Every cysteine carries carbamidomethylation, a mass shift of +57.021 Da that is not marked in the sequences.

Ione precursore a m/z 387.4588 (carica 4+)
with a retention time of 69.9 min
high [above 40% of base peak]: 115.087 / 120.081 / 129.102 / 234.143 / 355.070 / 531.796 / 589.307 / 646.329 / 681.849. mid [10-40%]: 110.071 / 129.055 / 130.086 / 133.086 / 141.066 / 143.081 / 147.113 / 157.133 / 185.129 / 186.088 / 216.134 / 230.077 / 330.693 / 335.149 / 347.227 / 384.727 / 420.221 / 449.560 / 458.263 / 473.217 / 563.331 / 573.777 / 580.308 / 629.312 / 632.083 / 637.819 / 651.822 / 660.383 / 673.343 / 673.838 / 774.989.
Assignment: LAANDFFRHQLSK
Assignment confidence: 99%
Other contenders: none in contention
Elemental formula: C70H107N21O19
Calculated mass: 1545.8052 Da
Mass error: +0.6 ppm
Intensity explained: 73%
Bonds covered: 9 of 12
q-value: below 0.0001
Annotated peaks:
646.329 y10++
115.087 internal AA-CO
589.307 y9++
120.081 imm F
234.143 y2
681.849 y11++
129.102 y1-H2O
531.796 y8++
147.113 y1
637.819 y10-NH3++
458.263 y7++
157.133 a2
143.081 internal AA
185.129 b2
130.086 y1-NH3
110.071 imm H
230.077 internal ND
186.088 internal AN
384.727 y6++
347.227 y3
216.134 y2-H2O
673.343 y11-NH3++
580.308 y9-H2O++

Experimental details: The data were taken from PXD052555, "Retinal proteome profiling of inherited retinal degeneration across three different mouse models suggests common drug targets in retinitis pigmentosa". Sampled organism(s): Mus musculus. Conditions of this sample: material: retina; genotype: Pde6b rd10 homozygous; health: retinitis pigmentosa model; time: postnatal day 38; setting: dark rearing to postnatal day 28, then cyclic light rearing for 9 days; sex: male. Enzymatic digestion was performed using trypsin. Instrument = Q Exactive; fragmentation = HCD.